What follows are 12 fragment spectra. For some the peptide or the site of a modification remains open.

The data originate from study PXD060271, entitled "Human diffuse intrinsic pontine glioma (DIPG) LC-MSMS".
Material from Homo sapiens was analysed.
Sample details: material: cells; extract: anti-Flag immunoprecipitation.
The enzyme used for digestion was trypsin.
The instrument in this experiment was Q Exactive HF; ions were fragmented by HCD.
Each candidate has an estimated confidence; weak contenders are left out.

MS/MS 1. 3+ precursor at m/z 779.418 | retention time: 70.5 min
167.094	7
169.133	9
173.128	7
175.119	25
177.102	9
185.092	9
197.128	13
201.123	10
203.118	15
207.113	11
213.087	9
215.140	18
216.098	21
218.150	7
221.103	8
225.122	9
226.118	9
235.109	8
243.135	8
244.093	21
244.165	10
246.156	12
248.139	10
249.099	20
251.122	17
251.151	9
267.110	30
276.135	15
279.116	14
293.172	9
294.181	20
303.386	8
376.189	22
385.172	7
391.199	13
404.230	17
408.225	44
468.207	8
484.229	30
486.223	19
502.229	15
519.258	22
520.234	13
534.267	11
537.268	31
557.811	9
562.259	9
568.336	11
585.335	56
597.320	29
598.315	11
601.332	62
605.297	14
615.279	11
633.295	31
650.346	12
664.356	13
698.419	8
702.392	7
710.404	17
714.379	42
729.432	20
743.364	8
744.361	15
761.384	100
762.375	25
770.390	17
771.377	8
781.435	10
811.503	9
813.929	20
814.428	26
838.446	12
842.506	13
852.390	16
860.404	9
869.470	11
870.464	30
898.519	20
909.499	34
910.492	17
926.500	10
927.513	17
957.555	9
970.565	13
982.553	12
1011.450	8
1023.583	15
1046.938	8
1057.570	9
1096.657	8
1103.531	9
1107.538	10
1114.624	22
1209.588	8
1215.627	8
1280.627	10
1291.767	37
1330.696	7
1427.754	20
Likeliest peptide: [Carbamidomethyl]-FAAHLIAGAPSEGSGALKPELSR [low]; FAAH[Carbamidomethyl]LIAGAPSEGSGALKPELSR [very low]
These differ only in where the modification sits.
Peak identities (best match):
mz,ion
175.12,y1
177.10,a1
216.10,internal SGA
226.12,internal GAP
248.14,a2
276.14,b2
385.17,internal APSE
484.23,b4
557.81,y11++
597.32,b5
601.33,y5
710.40,b6
714.38,y14++
729.43,y6
781.44,b7
813.93,y17++
814.43,y17++ isotope
838.45,b8
842.51,y7
870.46,y18++
909.50,b9
970.57,y9
1057.57,y22-H2O++
1114.62,y11
1330.70,y13
1427.75,y14

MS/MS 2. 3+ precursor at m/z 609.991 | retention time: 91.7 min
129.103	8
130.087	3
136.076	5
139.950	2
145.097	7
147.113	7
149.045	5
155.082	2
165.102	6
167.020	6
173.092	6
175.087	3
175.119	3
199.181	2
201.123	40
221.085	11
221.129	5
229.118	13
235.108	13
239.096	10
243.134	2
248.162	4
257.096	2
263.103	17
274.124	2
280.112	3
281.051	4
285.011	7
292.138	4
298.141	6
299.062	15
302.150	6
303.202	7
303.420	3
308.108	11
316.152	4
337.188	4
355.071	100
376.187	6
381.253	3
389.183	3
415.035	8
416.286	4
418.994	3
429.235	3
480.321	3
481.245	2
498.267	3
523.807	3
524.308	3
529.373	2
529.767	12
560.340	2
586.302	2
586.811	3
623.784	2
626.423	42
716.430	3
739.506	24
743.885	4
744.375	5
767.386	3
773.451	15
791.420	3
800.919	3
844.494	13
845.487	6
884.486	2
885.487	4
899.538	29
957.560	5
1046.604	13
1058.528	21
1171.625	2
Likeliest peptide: DLLDTVLPH[Carbamidomethyl]LYNETK [moderate]
Peak identities:
mz,ion
129.10,y1-H2O
130.09,y1-NH3
136.08,imm(Y)
147.11,y1
201.12,a2
229.12,b2
248.16,y2
481.25,y7++
529.77,y8++
586.30,y9++
743.89,y12++
767.39,y6
791.42,y13-H2O++
1058.53,y8
1171.63,y9

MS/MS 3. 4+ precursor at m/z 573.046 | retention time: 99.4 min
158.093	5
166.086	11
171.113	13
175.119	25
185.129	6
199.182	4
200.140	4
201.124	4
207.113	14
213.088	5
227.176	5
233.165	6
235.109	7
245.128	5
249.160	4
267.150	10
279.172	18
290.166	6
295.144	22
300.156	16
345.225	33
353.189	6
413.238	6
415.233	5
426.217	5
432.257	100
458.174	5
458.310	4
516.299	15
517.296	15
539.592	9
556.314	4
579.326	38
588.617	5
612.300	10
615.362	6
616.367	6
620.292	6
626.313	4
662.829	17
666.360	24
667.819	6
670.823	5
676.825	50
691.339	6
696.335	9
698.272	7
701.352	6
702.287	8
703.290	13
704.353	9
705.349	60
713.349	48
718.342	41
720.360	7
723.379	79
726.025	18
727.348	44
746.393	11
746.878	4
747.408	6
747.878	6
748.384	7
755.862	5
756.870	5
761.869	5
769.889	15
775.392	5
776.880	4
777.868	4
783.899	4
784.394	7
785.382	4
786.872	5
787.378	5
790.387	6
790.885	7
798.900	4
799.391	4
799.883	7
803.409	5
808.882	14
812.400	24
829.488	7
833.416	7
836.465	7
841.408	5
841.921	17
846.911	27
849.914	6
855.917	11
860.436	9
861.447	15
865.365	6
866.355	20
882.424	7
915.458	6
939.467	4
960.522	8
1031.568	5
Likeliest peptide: LGELLFPSSLAGETLGSFSGLR plus a potassium ion in place of a proton (+37.956 Da), site not determined [high]
Peak identities:
mz,ion
158.09,y1-NH3
171.11,b2
175.12,y1
290.17,y5++
300.16,b3
345.23,y3
353.19,y7-H2O++
413.24,b4
415.23,y4-NH3
432.26,y4
579.33,y5
666.36,y6
723.38,y7
799.88,y16-H2O++
808.88,y16++
836.47,y8
882.42,y17++

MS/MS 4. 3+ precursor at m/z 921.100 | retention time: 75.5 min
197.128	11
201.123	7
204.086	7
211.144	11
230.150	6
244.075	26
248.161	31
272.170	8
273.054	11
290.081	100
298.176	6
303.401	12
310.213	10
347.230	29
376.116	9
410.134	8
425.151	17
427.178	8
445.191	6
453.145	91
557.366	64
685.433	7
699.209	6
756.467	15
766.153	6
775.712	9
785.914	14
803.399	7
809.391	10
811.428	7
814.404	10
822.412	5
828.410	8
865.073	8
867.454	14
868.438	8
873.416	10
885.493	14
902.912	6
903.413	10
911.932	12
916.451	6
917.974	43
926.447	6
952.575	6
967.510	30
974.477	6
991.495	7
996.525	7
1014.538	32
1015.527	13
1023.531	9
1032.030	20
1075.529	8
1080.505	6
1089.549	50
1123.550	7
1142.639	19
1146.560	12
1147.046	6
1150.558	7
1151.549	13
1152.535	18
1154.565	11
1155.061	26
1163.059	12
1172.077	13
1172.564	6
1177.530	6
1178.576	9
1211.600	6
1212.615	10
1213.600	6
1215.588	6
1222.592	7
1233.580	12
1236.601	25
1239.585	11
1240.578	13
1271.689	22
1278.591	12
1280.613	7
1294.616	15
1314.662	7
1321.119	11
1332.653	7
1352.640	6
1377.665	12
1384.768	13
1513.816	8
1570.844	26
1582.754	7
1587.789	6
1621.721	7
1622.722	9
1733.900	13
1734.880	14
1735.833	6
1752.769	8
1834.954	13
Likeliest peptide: unidentified

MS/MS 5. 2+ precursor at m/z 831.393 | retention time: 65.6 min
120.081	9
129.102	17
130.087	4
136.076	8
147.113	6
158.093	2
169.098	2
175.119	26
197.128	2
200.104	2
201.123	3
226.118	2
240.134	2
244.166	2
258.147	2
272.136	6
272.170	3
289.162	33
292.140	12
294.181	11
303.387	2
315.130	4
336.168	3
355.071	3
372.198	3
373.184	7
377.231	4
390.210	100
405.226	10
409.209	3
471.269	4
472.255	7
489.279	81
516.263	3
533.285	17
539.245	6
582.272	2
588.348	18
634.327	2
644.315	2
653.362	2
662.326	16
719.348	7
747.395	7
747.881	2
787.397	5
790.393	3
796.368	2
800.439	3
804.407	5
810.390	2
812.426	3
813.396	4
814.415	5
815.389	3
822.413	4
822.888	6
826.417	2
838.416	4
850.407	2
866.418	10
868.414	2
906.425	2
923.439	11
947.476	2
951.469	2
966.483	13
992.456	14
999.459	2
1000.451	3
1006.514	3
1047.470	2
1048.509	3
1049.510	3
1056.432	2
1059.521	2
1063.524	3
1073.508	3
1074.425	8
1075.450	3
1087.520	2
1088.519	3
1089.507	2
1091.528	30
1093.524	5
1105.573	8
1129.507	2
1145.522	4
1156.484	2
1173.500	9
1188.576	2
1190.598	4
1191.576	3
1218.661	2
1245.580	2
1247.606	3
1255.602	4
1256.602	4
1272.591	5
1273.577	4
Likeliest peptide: PGHLQEGFGC[Trioxidation]VVTNR [high]
Peak identities:
mz,ion
120.08,imm(F)
158.09,y1-NH3
175.12,y1
201.12,internal VT
272.14,y2-NH3
289.16,y2
292.14,b3
315.13,internal QEG
372.20,y3-H2O
373.18,y3-NH3
377.23,a4
390.21,y3
405.23,b4
471.27,y4-H2O
472.26,y4-NH3
489.28,y4
516.26,b5-NH3
533.29,b5
588.35,y5
634.33,a6
644.32,b6-H2O
662.33,b6
719.35,b7
796.37,y7
866.42,b8
923.44,b9
1000.45,y9
1056.43,b10-H2O
1074.43,b10
1129.51,y10
1156.48,b11-NH3
1173.50,b11

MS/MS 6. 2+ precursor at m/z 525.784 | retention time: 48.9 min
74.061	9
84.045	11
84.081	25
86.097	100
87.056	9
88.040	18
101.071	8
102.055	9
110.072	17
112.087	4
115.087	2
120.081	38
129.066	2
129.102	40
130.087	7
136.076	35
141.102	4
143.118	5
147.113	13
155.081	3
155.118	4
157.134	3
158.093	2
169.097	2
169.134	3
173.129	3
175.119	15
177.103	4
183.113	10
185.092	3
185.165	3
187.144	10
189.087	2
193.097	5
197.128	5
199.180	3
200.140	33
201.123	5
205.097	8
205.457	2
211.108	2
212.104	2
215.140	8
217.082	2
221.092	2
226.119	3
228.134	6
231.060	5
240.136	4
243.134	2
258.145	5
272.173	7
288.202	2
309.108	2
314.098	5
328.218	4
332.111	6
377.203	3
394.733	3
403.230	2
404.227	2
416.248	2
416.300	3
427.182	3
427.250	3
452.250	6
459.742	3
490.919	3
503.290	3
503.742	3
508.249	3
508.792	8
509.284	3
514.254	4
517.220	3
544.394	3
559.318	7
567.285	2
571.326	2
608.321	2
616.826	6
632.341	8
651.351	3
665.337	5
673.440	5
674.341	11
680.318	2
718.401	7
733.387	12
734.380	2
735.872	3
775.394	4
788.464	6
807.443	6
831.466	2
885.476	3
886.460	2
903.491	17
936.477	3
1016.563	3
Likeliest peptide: FGLTTQQQK [moderate]
Peak identities:
mz,ion
74.06,imm(T)
84.05,imm(Q-NH3)
84.08,imm(K-NH3)
86.10,imm(L/I)
101.07,imm(Q)
120.08,imm(F)
129.10,y1-H2O
130.09,y1-NH3
147.11,y1
177.10,a2
205.10,b2
258.15,y2-NH3
403.23,y3
452.25,y8++
632.34,y5
733.39,y6
885.48,y8-H2O
886.46,y8-NH3
903.49,y8

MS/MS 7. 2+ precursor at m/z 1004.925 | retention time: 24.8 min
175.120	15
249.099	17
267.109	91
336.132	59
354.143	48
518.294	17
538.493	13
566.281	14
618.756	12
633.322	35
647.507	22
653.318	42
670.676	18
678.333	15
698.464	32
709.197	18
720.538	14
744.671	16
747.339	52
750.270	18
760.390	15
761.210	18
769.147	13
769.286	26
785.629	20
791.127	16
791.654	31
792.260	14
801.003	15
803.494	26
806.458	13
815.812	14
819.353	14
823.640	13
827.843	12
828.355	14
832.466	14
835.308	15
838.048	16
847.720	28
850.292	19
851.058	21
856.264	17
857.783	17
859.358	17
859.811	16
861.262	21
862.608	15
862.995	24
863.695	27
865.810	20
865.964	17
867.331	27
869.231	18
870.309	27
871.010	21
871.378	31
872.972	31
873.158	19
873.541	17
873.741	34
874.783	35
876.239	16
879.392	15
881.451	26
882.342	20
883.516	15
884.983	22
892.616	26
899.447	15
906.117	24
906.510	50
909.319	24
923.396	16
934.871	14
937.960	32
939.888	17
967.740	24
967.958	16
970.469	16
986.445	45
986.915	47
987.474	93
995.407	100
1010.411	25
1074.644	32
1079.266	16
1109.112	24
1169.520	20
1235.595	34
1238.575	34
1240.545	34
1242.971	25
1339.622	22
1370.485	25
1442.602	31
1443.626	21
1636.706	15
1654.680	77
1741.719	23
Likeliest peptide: EHSPDSDAYNSGDDKNEK isolated at M+1 [high]
Peak identities:
mz,ion
249.10,b2-H2O
267.11,b2
336.13,b3-H2O
354.14,b3
518.29,y4
633.32,y5
750.27,b7-H2O
827.84,y15++
871.38,y16++
939.89,y17++
995.41,precursor-H2O++
1169.52,y10
1240.55,y11
1442.60,y13
1654.68,y15
1741.72,y16

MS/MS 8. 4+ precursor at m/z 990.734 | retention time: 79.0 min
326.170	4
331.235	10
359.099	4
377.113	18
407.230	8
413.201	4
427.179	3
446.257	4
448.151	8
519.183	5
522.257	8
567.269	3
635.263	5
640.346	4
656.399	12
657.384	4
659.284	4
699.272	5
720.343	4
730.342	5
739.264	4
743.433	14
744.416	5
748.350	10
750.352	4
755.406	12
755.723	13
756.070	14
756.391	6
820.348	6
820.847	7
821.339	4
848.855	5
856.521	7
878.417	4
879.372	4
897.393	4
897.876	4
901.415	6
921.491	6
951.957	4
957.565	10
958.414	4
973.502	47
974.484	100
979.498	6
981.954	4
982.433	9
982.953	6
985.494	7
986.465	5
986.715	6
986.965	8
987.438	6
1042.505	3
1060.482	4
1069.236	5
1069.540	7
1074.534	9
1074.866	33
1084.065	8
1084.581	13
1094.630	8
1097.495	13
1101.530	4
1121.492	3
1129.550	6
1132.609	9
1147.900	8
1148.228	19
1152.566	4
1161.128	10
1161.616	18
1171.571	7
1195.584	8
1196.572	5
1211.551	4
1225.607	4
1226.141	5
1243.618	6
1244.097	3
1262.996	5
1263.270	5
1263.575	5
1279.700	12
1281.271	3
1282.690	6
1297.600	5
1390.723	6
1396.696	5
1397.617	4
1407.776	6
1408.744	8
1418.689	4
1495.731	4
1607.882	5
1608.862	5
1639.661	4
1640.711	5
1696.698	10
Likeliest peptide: unassigned

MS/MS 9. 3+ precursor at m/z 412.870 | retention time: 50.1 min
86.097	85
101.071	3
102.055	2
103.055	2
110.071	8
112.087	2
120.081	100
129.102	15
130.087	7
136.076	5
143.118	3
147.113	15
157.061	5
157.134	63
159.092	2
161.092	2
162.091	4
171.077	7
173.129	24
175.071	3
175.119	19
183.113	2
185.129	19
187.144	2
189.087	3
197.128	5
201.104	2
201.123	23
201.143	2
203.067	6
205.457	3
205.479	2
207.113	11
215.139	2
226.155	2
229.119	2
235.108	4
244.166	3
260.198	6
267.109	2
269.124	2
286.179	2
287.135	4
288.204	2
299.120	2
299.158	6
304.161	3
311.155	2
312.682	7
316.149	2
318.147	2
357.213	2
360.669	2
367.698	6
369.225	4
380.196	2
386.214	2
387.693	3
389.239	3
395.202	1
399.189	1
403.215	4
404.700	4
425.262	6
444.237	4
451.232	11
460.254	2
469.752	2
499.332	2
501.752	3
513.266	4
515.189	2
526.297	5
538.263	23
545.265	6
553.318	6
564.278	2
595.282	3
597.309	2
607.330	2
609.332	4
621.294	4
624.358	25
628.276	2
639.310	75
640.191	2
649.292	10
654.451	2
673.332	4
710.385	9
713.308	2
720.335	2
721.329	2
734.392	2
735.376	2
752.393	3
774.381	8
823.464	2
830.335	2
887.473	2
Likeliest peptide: FSDLTM[Oxidation]HELK [very high]
Peak identities:
mz,ion
86.10,imm(L/I)
102.06,imm(E)
110.07,imm(H)
120.08,imm(F)
129.10,y1-H2O
130.09,y1-NH3
147.11,y1
207.11,a2
235.11,b2
260.20,y2
316.15,internal SDL
387.69,y6++
389.24,y3
444.24,y7++
469.75,y8-CH4SO++
501.75,y8++
513.27,y9-CH4SO++
515.19,internal TM[Oxidation]HE
526.30,y4
545.27,y9++
609.33,y5-CH4SO
673.33,y5
710.39,y6-CH4SO
774.38,y6
823.46,y7-CH4SO
887.47,y7

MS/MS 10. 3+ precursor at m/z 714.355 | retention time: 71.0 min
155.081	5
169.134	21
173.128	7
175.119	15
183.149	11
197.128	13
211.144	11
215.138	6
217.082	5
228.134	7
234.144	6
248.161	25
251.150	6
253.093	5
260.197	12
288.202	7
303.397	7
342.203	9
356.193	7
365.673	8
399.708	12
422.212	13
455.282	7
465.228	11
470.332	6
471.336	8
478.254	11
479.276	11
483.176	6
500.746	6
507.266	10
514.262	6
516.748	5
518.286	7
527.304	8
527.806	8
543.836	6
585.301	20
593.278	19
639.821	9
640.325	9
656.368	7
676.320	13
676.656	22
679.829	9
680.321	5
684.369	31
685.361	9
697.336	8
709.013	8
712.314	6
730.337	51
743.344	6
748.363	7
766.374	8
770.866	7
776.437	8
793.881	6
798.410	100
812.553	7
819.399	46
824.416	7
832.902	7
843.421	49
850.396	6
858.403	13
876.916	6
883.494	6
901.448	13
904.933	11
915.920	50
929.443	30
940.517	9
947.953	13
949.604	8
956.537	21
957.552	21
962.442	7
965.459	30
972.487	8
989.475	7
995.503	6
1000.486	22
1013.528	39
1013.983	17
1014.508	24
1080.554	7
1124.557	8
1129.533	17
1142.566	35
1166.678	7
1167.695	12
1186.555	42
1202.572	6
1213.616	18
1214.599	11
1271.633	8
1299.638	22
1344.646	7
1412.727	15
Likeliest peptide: IPVDEIDRPGSFAWHMNR isolated at M+1 [high]
Peak identities:
mz,ion
175.12,y1
183.15,a2
211.14,b2
518.29,b9++
593.28,y10-NH3++
676.32,y17+++
676.66,y17+++ isotope
679.83,y11++
743.34,y5
793.88,y13++
858.40,y14++
915.92,y15++
965.46,y16++
1013.98,y17++
1202.57,y10

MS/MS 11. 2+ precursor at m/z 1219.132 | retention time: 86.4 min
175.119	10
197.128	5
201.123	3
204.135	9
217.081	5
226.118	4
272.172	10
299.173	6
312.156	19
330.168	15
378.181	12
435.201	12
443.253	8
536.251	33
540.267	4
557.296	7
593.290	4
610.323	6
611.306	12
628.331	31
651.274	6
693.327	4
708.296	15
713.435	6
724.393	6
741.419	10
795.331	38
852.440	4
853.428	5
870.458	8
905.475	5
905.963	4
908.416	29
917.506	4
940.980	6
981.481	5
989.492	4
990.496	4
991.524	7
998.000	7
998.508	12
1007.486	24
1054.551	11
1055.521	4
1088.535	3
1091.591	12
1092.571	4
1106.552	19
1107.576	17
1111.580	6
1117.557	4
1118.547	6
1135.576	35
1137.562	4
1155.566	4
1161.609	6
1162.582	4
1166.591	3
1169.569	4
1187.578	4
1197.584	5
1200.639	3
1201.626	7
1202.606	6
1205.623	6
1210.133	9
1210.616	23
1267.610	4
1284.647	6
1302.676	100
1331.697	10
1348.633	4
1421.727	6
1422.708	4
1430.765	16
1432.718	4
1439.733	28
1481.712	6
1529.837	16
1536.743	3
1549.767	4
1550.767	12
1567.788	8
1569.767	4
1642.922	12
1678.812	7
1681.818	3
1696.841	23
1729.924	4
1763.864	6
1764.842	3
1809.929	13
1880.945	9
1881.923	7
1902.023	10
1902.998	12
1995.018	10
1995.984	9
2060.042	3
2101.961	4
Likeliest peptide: DTILNAIEQHPVVVISGDTGC[Propionamide]GK [high]
Peak identities:
mz,ion
197.13,internal PV
201.12,internal IS
204.14,y2
217.08,b2
299.17,internal LNA
312.16,b3-H2O
330.17,b3
378.18,y3
435.20,y4
443.25,b4
536.25,y5
540.27,b5-NH3
557.30,b5
610.32,b6-H2O
611.31,b6-NH3
628.33,b6
651.27,y6
708.30,y7
724.39,b7-NH3
741.42,b7
795.33,y8
852.44,b8-H2O
853.43,b8-NH3
870.46,b8
905.48,y17++
908.42,y9
940.98,y18++
981.48,b9-NH3
989.49,y19-NH3++
998.00,y19++
998.51,b9
1007.49,y10
1054.55,y20++
1088.54,y11-H2O
1106.55,y11
1107.58,a10
1117.56,b21++
1118.55,b10-NH3
1135.58,b10
1137.56,b22-NH3++
1161.61,y22++
1205.62,y12
1210.13,precursor-H2O++
1210.62,precursor-NH3++
1284.65,y13-H2O
1302.68,y13
1331.70,b12
1421.73,y14-H2O
1422.71,y14-NH3
1430.77,b13
1439.73,y14
1529.84,b14
1549.77,y15-H2O
1550.77,y15-NH3
1567.79,y15
1642.92,b15
1678.81,y16-H2O
1696.84,y16
1729.92,b16
1809.93,y17
1880.95,y18
1902.02,b18
1995.02,y19
2060.04,b20

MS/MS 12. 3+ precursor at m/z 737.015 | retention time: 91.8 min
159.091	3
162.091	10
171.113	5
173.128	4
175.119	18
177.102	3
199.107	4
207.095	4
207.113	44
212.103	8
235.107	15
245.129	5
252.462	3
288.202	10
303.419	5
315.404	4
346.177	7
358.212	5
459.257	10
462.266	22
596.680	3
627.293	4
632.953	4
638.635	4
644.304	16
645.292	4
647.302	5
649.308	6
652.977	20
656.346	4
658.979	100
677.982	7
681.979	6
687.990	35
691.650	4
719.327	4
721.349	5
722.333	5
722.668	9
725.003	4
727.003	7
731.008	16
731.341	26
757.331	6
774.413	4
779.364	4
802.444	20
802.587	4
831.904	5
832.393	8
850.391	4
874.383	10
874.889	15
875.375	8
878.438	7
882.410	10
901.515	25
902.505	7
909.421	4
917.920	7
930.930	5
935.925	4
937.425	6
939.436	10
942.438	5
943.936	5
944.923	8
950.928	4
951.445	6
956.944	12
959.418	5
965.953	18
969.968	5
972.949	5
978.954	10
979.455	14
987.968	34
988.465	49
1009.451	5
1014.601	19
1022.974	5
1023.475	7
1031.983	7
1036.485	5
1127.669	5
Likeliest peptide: unknown